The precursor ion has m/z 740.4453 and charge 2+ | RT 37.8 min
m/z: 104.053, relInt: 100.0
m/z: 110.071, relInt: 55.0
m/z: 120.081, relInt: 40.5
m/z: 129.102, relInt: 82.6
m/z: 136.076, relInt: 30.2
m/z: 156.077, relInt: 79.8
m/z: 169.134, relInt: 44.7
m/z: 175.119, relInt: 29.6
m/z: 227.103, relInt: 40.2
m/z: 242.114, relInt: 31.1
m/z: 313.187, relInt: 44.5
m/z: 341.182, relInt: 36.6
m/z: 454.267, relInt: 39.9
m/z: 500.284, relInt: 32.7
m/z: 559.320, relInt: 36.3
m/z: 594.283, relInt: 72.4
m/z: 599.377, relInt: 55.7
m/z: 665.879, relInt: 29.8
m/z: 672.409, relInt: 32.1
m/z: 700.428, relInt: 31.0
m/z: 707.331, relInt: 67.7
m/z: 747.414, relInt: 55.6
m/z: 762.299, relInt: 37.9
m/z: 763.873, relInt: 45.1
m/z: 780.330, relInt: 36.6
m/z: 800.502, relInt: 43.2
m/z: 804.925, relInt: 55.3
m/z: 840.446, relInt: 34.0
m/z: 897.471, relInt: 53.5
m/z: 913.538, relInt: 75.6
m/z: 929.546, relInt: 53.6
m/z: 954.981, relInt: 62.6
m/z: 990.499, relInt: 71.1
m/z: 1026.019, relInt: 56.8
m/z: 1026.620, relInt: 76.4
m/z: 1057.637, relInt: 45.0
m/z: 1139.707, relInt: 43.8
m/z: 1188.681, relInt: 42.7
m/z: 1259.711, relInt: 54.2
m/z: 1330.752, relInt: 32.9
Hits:
1. SGPVLINVTPELLK, probability 0.90
Elemental formula: C68H118N16O20
Calculated mass: 1478.8708 Da
Precursor error: +3.5 ppm
Backbone bonds with an ion: 6 of 13
Organism: Akkermansia muciniphila
Residues the ladder does not order: S1-P3, N7-V8, P10-K14
Peak assignments:
m/z: 104.053, relInt: 100.0, id: none
m/z: 110.071, relInt: 55.0, id: none
m/z: 120.081, relInt: 40.5, id: none
m/z: 129.102, relInt: 82.6, id: y(1)-H2O
m/z: 136.076, relInt: 30.2, id: none
m/z: 156.077, relInt: 79.8, id: none
m/z: 169.134, relInt: 44.7, id: none
m/z: 175.119, relInt: 29.6, id: none
m/z: 227.103, relInt: 40.2, id: none
m/z: 242.114, relInt: 31.1, id: b(3)
m/z: 313.187, relInt: 44.5, id: a(4)
m/z: 341.182, relInt: 36.6, id: b(4)
m/z: 454.267, relInt: 39.9, id: b(5)
m/z: 500.284, relInt: 32.7, id: none
m/z: 559.320, relInt: 36.3, id: none
m/z: 594.283, relInt: 72.4, id: none
m/z: 599.377, relInt: 55.7, id: y(5)
m/z: 665.879, relInt: 29.8, id: none
m/z: 672.409, relInt: 32.1, id: none
m/z: 700.428, relInt: 31.0, id: y(6)
m/z: 707.331, relInt: 67.7, id: none
m/z: 747.414, relInt: 55.6, id: none
m/z: 762.299, relInt: 37.9, id: none
m/z: 763.873, relInt: 45.1, id: none
m/z: 780.330, relInt: 36.6, id: none
m/z: 800.502, relInt: 43.2, id: none
m/z: 804.925, relInt: 55.3, id: none
m/z: 840.446, relInt: 34.0, id: none
m/z: 897.471, relInt: 53.5, id: none
m/z: 913.538, relInt: 75.6, id: y(8)
m/z: 929.546, relInt: 53.6, id: none
m/z: 954.981, relInt: 62.6, id: none
m/z: 990.499, relInt: 71.1, id: none
m/z: 1026.019, relInt: 56.8, id: none
m/z: 1026.620, relInt: 76.4, id: y(9)
m/z: 1057.637, relInt: 45.0, id: none
m/z: 1139.707, relInt: 43.8, id: y(10)
m/z: 1188.681, relInt: 42.7, id: none
m/z: 1259.711, relInt: 54.2, id: none
m/z: 1330.752, relInt: 32.9, id: none
Likely co-fragmented peptide: QSTMGFGAMAADNADYAAMKEKILEAAR/4 at m/z 741.10, with 175.119 y(1) | 559.320 y(5) | 672.409 y(6) | 800.502 y(7) | 929.546 y(8) | 1057.637 y(9) | 1188.681 y(10) | 1259.711 y(11) | 1330.752 y(12)

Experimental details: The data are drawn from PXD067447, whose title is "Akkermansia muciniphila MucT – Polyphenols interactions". Material from Akkermansia muciniphila ATCC BAA-835 was analysed. Experimental condition: strain: MucT (ATCC BAA-835); material: cells; medium: basal medium; treatment: vehicle control; time: 12 h. Protease for the digest: trypsin. MS2 spectra: HCD, acquired on Orbitrap Exploris 480.